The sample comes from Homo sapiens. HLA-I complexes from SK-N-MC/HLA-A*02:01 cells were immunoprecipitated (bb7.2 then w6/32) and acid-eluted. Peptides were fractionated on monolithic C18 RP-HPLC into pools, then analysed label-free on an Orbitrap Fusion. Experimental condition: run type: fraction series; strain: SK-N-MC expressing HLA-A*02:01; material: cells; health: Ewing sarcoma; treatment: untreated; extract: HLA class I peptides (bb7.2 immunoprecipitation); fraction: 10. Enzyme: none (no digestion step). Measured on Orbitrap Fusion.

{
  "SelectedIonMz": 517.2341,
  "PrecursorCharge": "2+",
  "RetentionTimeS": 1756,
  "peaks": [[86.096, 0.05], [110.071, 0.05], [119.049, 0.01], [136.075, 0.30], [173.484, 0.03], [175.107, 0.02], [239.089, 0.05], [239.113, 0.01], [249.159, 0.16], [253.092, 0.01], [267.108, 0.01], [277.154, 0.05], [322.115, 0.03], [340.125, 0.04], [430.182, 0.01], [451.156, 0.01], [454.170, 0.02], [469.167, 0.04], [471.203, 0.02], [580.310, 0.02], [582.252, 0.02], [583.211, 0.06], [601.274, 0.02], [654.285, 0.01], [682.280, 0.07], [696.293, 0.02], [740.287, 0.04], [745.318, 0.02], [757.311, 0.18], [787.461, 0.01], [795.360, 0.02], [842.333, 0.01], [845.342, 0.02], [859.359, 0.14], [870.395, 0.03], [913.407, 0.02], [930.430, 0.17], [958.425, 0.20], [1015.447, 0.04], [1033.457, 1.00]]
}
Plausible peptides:
* YLSDHENVG (confidence 99%)
PTMs: none | Elemental formula: C44H64N12O17 | Theoretical neutral mass: 1032.4512 Da | Matched intensity: 86% | Bonds covered: 5 of 8 | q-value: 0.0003 | Source protein: ELKS/Rab6-interacting/CAST family member 1 (ERC1, Q8IUD2) | Location: 73-81 | Protein's organism: Homo sapiens | Observed mass: 1032.454 Da
Labelled peaks: imm. L/I = 86.096, imm. H = 110.071, imm. Y = 136.075, y2 = 175.107, internal HE-CO = 239.113, a2 = 249.159, internal DH = 253.092, internal HE = 267.108, b2 = 277.154, internal SDH-H2O = 322.115, internal SDH = 340.125, b7++ = 430.182, internal SDHE = 469.167, b8-NH3++ = 471.203, y7-NH3 = 740.287, b6 = 745.318, y7 = 757.311, b7-NH3 = 842.333, b7 = 859.359, y8 = 870.395, a8 = 930.430, b8 = 958.425, prec = 1033.457